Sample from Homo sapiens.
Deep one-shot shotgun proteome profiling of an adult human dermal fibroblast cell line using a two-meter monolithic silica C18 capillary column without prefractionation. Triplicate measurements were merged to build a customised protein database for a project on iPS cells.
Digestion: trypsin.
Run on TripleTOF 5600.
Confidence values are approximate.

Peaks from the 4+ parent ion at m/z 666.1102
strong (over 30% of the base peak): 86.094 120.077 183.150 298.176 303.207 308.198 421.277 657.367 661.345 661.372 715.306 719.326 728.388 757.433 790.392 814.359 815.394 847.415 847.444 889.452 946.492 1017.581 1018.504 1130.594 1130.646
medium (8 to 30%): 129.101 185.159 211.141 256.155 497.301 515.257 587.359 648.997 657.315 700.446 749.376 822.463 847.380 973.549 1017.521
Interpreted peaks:
86.094 → Imm-L/I
129.101 → y1-18
183.150 → a2
211.141 → b2
303.207 → y2
308.198 → b3
421.277 → b4
661.372 → y6
700.446 → b7-18
757.433 → y16^2
790.392 → y7
847.415 → y8
946.492 → y9
1017.521 → y10
1130.594 → y11
Match: LPPLPVTPGM[Oxidation]EGAGVVIAVGEGVSDRK
Certainty: very likely, 85%
Modified residues: oxidation on M10; Explained intensity: 45%; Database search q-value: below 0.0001; Source protein: Synaptic vesicle membrane protein VAT-1 homolog (VAT1, Q99536); Location: 103-129; Protein's organism: Homo sapiens; Order not fixed by the main ion series: L1-P2, P5-E11, G12-V16, G22-D25, R26-K27